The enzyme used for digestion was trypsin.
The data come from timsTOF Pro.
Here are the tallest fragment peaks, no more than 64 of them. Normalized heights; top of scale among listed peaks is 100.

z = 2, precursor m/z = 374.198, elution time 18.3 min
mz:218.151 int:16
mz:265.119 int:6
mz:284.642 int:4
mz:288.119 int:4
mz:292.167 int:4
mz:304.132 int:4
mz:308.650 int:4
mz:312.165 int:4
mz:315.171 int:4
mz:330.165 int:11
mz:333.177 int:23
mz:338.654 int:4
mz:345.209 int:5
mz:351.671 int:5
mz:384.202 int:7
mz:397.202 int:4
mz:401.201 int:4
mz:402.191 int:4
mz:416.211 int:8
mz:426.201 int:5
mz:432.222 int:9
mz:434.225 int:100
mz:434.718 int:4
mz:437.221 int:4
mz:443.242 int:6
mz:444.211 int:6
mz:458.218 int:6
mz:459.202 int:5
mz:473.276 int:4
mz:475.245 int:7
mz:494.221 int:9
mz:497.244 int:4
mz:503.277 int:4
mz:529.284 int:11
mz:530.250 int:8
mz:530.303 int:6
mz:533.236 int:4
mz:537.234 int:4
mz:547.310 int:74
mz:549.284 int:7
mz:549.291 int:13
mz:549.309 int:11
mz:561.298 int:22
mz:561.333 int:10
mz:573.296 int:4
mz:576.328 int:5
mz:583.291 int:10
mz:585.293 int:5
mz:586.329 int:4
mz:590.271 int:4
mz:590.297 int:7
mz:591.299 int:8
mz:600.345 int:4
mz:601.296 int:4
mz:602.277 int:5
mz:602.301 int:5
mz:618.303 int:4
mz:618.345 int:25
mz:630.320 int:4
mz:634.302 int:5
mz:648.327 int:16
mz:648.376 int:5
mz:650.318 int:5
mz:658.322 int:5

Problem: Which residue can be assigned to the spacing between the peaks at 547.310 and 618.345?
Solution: The gap is 71.035, which matches alanine (A), residue mass 71.037.

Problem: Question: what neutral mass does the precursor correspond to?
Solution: Applying (m/z − 1.00728) × 2 yields 746.381 Da.

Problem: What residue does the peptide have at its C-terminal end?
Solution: Lysine (K)

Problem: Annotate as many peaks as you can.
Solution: y2 +AK at 218.15, y3 +D at 333.18, y4 +T at 434.23, y5 +L at 547.31, y6 +A at 618.35, b5 at 530.25, y3-H2O at 315.17, y4-H2O at 416.21, y6-H2O at 600.35, int(TDA) at 288.12, int(LTD) at 330.17, int(ALTD) at 401.20

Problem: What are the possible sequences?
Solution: EALTDAK [confident, 98%]